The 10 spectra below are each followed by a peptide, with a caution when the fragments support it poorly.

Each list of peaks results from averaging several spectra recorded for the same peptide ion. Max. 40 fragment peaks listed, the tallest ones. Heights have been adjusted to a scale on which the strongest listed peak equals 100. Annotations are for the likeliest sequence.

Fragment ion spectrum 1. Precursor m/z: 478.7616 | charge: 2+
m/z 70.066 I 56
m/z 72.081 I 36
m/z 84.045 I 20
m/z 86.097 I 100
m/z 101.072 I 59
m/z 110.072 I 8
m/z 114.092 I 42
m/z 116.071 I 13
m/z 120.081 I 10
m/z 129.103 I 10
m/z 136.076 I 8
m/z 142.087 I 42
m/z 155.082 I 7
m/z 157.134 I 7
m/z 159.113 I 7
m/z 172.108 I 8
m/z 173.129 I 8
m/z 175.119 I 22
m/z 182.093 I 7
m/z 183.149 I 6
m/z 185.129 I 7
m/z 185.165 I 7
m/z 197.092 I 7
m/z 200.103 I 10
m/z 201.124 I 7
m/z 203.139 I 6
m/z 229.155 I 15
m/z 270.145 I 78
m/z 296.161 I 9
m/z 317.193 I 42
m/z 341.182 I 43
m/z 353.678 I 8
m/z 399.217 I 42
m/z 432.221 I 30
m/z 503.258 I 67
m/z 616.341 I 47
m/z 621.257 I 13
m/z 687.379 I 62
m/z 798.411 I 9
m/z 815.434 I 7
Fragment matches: 175.119 (y1) | 317.193 (y3) | 432.221 (y4) | 503.258 (y5) | 616.341 (y6) | 687.379 (y7) | 815.434 (y8) | 142.087 (b1) | 270.145 (b2) | 341.182 (b3) | 798.411 (y8-NH3) | 399.217 (y8-H2O^2+) | 114.092 (a1) | 157.134 (int. AL-CO) | 172.108 (int. QA-CO) | 185.129 (int. AL) | 200.103 (int. QA) | 72.081 (V immonium) | 84.045 (Q-NH3 immonium) | 86.097 (L/I immonium) | 101.072 (Q immonium)
Best candidate: (ac)-VQALADAAR, confident
Molecular formula: C40H69N13O14; Monoisotopic mass: 955.5087 Da; Protein match: Large ribosomal subunit protein uL18 (rplR, P0C018); Residues the ladder does not order: none

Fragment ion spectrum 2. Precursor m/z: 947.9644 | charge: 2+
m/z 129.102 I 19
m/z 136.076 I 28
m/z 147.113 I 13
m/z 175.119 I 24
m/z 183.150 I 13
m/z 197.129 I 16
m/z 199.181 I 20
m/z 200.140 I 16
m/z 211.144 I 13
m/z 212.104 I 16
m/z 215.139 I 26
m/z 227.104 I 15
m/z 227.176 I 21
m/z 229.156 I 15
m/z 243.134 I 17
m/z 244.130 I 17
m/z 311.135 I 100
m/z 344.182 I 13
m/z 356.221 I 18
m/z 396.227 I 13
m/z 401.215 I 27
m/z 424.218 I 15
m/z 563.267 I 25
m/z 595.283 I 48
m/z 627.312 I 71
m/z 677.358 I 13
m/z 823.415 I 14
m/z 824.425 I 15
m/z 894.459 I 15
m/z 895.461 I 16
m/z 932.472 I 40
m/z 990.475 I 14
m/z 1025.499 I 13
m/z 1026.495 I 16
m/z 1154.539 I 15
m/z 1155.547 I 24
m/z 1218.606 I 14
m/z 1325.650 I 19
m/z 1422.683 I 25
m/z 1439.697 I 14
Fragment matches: 147.113 (y1) | 563.267 (y5) | 823.415 (y7) | 894.459 (y8) | 129.102 (y1-H2O) | 311.135 (b3-NH3) | 424.218 (b4-NH3) | 595.283 (b6-NH3) | 824.425 (y7 M+1) | 895.461 (y8 M+1)
Best candidate: QAQINGLEM(ox)AFLSAEEK, fairly confident
Molecular formula: C81H131N21O29S; Monoisotopic mass: 1893.9142 Da; Protein match: Adenosine deaminase (add, P22333); Residues the ladder does not order: Q1-M9, F11-L12, S13-E16

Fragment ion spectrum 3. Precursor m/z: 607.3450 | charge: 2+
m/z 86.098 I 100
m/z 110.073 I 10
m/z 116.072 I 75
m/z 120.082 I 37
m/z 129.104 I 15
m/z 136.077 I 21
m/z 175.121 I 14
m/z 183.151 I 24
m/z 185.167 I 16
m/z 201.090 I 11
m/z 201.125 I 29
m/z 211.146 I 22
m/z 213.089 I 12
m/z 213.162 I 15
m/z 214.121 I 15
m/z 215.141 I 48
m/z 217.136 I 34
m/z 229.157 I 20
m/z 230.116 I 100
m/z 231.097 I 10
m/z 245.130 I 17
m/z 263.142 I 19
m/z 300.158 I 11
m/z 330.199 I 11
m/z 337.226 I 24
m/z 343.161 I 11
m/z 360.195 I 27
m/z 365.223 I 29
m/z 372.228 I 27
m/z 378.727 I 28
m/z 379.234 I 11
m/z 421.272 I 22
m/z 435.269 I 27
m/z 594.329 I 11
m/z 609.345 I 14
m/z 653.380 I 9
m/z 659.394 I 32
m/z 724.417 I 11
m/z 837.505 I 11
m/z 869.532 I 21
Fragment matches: 372.228 (y4) | 245.130 (b2) | 129.104 (y1-H2O) | 217.136 (a2) | 86.098 (L/I immonium) | 120.082 (F immonium)
Best candidate: PFELIEIPAGK, tentative

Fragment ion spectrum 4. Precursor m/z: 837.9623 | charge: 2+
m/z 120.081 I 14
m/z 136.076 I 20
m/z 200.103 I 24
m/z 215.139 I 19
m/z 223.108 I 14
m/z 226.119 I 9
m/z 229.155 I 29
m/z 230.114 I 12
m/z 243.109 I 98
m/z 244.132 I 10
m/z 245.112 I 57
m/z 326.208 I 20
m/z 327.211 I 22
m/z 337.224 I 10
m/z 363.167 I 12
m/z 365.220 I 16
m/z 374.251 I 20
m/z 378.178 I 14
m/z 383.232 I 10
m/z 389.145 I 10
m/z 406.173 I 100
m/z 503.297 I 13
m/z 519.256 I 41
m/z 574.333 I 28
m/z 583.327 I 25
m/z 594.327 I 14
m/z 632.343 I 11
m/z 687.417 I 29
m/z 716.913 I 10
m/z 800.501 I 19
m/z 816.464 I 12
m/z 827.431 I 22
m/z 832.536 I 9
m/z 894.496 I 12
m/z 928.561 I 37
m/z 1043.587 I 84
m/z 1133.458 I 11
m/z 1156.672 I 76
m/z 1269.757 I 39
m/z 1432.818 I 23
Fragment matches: 374.251 (y3) | 503.297 (y4) | 574.333 (y5) | 687.417 (y6) | 800.501 (y7) | 928.561 (y8) | 1043.587 (y9) | 1156.672 (y10) | 1269.757 (y11) | 1432.818 (y12) | 716.913 (y12^2+) | 243.109 (b2) | 406.173 (b3) | 519.256 (b4) | 632.343 (b5) | 389.145 (b3-NH3) | 378.178 (a3) | 136.076 (Y immonium)
Best candidate: (carb)-AQYLIDQLLAEARK, confident
Molecular formula: C74H123N21O23; Monoisotopic mass: 1673.9101 Da; Protein match: Pyruvate dehydrogenase E1 component (aceE, P0AFG8); Residues the ladder does not order: A1-Q2, A12-K14

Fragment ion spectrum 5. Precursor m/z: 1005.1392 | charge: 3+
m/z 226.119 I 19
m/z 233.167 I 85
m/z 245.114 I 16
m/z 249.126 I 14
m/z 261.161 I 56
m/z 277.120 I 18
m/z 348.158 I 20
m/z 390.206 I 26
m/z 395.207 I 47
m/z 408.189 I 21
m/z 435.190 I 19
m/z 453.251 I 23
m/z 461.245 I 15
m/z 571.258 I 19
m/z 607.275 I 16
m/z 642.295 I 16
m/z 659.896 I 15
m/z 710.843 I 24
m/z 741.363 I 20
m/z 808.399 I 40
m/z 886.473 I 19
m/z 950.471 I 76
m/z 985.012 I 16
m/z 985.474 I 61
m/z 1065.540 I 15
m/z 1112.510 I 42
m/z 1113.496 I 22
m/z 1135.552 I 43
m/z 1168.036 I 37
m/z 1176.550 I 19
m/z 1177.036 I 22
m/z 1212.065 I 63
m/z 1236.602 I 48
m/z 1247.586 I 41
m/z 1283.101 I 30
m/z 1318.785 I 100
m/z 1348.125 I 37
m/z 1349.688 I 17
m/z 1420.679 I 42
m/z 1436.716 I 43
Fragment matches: 395.207 (y3) | 808.399 (y7) | 1065.540 (y9) | 1420.679 (y12) | 710.843 (y12^2+) | 261.161 (b2) | 390.206 (b3) | 461.245 (b4) | 233.167 (a2) | 348.158 (int. FEA)
Best candidate: LFEAAAQCSGILAGC(cam)TPEEEKGLQDYGR, fairly confident
Molecular formula: C128H201N35O45S2; Monoisotopic mass: 3012.3957 Da; Protein match: Octaprenyl diphosphate synthase (ispB, P0AD57); Residues the ladder does not order: L1-F2, A5-T16, P17-E19, E20-K21, G22-D25, Y26-R28

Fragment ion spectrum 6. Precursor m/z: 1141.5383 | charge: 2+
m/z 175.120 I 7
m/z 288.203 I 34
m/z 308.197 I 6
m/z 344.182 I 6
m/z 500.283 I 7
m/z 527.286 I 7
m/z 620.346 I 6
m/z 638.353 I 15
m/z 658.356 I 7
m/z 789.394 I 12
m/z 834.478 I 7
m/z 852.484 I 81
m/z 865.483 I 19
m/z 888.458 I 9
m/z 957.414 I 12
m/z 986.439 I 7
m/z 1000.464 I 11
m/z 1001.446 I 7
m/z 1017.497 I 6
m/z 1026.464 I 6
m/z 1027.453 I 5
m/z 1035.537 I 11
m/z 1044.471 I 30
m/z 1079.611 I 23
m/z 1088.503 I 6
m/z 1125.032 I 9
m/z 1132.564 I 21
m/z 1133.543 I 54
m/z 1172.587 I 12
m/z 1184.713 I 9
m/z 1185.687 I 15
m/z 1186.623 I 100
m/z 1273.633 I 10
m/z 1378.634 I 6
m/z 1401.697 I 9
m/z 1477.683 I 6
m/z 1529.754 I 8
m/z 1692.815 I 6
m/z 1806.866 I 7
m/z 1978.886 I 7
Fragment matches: 175.120 (y1) | 288.203 (y2) | 500.283 (y4) | 658.356 (y6) | 789.394 (y7) | 888.458 (y8) | 1035.537 (y9) | 1172.587 (y10) | 1273.633 (y11) | 1401.697 (y12) | 1529.754 (y13) | 1692.815 (y14) | 1806.866 (y15) | 1017.497 (y17^2+)
Best candidate: M(ox)TNLNYQQTHFVMSAPDIR, confident
Molecular formula: C98H152N28O31S2; Monoisotopic mass: 2281.0620 Da; Protein match: Probable GTP-binding protein EngB (engB, P0A6P7); Residues the ladder does not order: M1-T2, N3-L4, S14-A15, P16-D17

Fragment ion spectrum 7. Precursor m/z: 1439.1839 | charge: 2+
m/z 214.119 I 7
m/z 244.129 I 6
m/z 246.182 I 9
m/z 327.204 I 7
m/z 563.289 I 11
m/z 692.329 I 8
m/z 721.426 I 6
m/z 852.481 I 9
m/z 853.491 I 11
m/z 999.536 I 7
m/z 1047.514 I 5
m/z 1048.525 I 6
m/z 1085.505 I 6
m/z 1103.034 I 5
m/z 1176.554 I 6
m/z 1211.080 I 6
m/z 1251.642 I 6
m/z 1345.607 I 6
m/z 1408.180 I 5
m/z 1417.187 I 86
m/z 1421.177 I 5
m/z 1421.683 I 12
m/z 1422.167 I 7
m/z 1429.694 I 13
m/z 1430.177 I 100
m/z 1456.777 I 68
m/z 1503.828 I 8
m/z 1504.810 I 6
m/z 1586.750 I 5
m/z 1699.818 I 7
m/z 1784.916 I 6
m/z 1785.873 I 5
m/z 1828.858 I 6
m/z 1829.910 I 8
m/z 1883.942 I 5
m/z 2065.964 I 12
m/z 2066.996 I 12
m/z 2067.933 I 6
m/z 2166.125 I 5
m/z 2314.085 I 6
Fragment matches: 246.182 (y2) | 563.289 (y5) | 692.329 (y6) | 1047.514 (y9) | 1176.554 (y10) | 1829.910 (y15-H2O) | 1345.607 (y23-NH3^2+) | 1430.177 (prec-H2O^2+) | 1048.525 (y9 M+1)
Best candidate: AVIESENSAERD(mmts)QLLENLQEGMEVK, tentative

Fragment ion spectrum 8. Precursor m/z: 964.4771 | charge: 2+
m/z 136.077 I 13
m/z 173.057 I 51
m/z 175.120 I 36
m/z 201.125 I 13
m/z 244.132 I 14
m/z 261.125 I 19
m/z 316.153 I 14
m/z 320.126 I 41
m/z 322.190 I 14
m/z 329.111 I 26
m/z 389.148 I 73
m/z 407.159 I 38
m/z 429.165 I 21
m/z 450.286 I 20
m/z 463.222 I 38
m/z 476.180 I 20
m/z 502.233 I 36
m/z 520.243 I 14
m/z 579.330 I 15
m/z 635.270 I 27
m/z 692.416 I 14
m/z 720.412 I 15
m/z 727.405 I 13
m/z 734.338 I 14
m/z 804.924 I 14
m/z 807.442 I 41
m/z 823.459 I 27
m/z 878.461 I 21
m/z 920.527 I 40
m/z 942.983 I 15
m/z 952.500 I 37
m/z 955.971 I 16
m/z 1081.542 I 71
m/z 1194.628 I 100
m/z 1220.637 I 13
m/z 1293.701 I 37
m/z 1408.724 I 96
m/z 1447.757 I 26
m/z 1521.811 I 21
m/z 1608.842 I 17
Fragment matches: 175.120 (y1) | 322.190 (y2) | 450.286 (y3) | 579.330 (y4) | 692.416 (y5) | 823.459 (y6) | 952.500 (y7) | 1081.542 (y8) | 1194.628 (y9) | 1293.701 (y10) | 1408.724 (y11) | 1521.811 (y12) | 1608.842 (y13) | 804.924 (y13^2+) | 878.461 (y14^2+) | 173.057 (b1) | 320.126 (b2) | 407.159 (b3) | 520.243 (b4) | 635.270 (b5) | 734.338 (b6) | 389.148 (b3-H2O) | 502.233 (b4-H2O) | 955.971 (prec-NH3^2+) | 201.125 (int. SI) | 316.153 (int. SID) | 463.222 (int. FSID)
Best candidate: (carb)-EFSIDVLEEMLEKFR, confident
Molecular formula: C86H134N20O28S; Monoisotopic mass: 1926.9397 Da; Protein match: DNA-binding protein StpA (stpA, P0ACG1); Residues the ladder does not order: none

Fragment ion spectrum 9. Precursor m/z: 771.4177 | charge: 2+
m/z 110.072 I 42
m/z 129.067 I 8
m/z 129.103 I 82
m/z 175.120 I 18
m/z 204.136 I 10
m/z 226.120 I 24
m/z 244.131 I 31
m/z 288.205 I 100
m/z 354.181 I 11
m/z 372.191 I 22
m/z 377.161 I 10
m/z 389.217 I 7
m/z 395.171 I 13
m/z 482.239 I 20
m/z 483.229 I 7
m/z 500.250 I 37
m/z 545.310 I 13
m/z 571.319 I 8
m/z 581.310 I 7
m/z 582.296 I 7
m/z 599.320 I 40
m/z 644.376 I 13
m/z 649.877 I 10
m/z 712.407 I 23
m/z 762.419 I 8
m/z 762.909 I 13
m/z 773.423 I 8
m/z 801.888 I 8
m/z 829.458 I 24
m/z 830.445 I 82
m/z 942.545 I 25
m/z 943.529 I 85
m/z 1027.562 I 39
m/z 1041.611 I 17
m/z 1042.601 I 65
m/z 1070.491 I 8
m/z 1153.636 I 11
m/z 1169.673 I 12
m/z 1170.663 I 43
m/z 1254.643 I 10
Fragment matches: 175.120 (y1) | 288.205 (y2) | 545.310 (y5) | 644.376 (y6) | 773.423 (y7) | 830.445 (y8) | 943.529 (y9) | 1042.601 (y10) | 1170.663 (y11) | 649.877 (y12^2+) | 129.067 (b2) | 372.191 (b4) | 500.250 (b5) | 599.320 (b6) | 712.407 (b7) | 1254.643 (b13) | 1153.636 (y11-NH3) | 354.181 (b4-H2O) | 482.239 (b5-H2O) | 483.229 (b5-NH3) | 581.310 (b6-H2O) | 582.296 (b6-NH3) | 571.319 (a6) | 762.419 (prec-H2O^2+) | 762.909 (prec-NH3^2+) | 244.131 (int. DK)
Best candidate: GADKQVIGQ(deam)VAADLR, confident
Molecular formula: C65H112N20O23; Monoisotopic mass: 1540.8209 Da; Protein match: Large ribosomal subunit protein uL6 (rplF, P0AG55); Residues the ladder does not order: G1-A2, A11-D13

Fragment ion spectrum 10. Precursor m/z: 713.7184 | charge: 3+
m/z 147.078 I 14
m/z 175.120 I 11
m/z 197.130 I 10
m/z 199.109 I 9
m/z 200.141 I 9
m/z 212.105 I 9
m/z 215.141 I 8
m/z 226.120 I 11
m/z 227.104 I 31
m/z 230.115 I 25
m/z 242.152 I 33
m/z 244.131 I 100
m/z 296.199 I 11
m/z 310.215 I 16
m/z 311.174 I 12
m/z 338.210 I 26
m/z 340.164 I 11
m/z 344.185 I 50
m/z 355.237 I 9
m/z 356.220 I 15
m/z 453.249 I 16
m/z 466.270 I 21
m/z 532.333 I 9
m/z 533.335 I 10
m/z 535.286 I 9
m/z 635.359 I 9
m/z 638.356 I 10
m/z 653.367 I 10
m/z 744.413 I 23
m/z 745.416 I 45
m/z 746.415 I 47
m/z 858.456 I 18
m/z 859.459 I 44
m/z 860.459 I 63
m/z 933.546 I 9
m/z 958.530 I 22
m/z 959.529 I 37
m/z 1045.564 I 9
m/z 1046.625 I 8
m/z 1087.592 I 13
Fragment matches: 200.141 (b2) | 1045.564 (b9) | 311.174 (y5-H2O^2+) | 230.115 (b4-NH3^2+) | 344.185 (b6-NH3^2+)
Best candidate: KAFEDLELVIVQDIFMTK, tentative / LTNMRASGTDEAVVLVPPIR, doubtful
More than one peptide fits the precursor and some of the fragments.

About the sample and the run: The sample comes from Escherichia coli. Fragmentation = HCD.